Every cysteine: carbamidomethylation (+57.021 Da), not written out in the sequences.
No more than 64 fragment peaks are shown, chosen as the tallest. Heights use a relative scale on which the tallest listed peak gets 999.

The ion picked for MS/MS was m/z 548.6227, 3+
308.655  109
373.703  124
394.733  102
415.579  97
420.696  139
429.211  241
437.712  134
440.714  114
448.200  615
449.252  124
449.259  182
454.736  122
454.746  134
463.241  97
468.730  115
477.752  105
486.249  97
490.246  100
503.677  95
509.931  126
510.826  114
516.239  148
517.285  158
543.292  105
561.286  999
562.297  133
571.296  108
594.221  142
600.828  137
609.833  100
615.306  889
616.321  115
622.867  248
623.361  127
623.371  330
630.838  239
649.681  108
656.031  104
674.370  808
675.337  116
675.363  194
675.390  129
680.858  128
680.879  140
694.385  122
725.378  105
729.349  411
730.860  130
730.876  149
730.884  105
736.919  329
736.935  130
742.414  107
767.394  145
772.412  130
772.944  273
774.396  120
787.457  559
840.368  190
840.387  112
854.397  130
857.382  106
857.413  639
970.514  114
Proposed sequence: TREEVNQLIIDADK 0.99
Modified residues: none | Matched intensity: 44% | Backbone bonds with an ion: 7 of 13 | Species: Candidatus Lokiarchaeum | Neutral mass: 1642.846 Da | Order taken from the database: T1-E4, D11-K14
Peak assignments:
* 561.29 = y5
* 615.31 = b5
* 674.37 = y6
* 857.41 = b7
* 448.20 = y4
* 787.46 = y7
* 729.35 = b6
* 429.21 = b7++
* 516.24 = b4
* 420.70 = b7-NH3++
* 449.25 = y8-H2O++
* 840.39 = b7-NH3

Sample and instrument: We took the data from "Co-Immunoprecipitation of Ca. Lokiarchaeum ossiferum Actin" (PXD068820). Sample from Candidatus Lokiarchaeum ossiferum. Recorded for this sample: material: formaldehyde-crosslinked cell lysate; treatment: anti-Lokiactin antibody pull-down; extract: immunoprecipitation, on-bead digest. Cleaved with trypsin. Instrument used: timsTOF HT.